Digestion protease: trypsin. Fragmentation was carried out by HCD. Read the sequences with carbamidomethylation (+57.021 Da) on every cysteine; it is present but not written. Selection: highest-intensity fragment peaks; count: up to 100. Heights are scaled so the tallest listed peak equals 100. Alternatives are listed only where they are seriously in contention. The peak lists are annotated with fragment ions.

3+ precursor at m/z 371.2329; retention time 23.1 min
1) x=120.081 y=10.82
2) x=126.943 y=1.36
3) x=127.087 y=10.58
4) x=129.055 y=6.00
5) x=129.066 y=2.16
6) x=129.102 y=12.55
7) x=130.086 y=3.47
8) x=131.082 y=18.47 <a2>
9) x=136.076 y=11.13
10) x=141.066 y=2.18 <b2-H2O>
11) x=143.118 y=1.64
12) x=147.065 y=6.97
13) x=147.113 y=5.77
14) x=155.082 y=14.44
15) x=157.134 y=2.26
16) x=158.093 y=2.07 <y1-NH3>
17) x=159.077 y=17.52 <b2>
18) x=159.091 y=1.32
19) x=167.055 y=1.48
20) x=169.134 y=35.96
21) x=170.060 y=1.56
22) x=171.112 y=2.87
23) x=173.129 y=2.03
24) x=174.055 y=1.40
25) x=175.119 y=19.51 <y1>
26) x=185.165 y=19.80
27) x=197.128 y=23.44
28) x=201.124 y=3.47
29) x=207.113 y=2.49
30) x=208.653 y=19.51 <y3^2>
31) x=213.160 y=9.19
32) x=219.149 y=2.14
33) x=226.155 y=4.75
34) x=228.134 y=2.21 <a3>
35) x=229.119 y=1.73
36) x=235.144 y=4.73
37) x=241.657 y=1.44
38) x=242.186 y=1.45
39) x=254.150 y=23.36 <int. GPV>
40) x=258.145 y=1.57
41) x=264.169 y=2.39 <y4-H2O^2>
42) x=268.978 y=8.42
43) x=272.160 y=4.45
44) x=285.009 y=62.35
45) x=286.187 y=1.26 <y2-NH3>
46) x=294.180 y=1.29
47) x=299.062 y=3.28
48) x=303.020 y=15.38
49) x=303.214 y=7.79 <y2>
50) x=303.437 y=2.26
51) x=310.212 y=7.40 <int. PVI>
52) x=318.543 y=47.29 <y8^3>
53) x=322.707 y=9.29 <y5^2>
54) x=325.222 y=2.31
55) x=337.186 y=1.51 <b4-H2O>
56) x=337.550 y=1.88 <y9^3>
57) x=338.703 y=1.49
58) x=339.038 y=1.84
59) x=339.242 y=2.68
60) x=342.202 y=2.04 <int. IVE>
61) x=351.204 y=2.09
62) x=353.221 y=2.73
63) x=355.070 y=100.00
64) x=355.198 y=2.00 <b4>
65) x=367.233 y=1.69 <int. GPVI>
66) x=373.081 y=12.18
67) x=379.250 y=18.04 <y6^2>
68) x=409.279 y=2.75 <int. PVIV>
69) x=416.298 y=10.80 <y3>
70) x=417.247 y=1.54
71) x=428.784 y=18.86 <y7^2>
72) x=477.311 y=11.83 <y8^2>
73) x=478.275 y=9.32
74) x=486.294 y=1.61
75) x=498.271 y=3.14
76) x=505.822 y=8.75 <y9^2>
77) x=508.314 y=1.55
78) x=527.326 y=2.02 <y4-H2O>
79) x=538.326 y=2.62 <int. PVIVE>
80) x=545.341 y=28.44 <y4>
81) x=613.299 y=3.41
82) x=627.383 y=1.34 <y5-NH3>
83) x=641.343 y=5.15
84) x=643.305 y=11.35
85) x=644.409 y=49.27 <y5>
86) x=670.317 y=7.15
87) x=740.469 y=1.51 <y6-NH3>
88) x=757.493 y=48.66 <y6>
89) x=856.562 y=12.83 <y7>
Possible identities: {"TGPVIVELKR": 0.99}
Intensity explained: 46%
Bonds covered: 9 of 9
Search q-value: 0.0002